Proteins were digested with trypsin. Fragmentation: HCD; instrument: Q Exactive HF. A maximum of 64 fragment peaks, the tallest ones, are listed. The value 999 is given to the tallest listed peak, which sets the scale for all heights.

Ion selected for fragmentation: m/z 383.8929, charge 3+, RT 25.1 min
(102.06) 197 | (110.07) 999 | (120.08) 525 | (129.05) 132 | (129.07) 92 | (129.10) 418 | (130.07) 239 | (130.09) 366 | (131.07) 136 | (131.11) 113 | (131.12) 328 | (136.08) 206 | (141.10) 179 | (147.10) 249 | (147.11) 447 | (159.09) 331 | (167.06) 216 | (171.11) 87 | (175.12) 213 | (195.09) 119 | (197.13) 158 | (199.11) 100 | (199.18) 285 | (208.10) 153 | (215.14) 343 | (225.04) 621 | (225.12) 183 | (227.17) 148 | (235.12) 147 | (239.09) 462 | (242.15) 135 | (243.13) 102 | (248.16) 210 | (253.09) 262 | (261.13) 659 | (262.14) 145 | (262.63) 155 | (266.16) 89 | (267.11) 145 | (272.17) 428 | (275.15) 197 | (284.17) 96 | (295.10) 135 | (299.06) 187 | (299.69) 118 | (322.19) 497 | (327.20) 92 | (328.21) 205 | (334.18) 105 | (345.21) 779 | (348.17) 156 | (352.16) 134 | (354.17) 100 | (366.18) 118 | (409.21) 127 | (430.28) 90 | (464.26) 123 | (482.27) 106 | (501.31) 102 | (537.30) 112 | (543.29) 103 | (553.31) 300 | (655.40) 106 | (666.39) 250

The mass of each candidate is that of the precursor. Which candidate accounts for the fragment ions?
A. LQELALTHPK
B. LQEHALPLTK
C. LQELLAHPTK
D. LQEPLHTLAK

The answer is C, LQELLAHPTK.

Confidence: 99%
Annotation:
102.06 → E immonium
110.07 → H immonium
129.10 → y(1)-H2O
130.09 → y(1)-NH3
147.11 → y(1)
225.12 → b(2)-NH3
242.15 → b(2)
248.16 → y(2)
322.19 → int(LAH)
327.20 → y(3)-H2O
345.21 → y(3)
354.17 → b(3)-NH3
464.26 → y(4)-H2O
482.27 → y(4)
553.31 → y(5)
666.39 → y(6)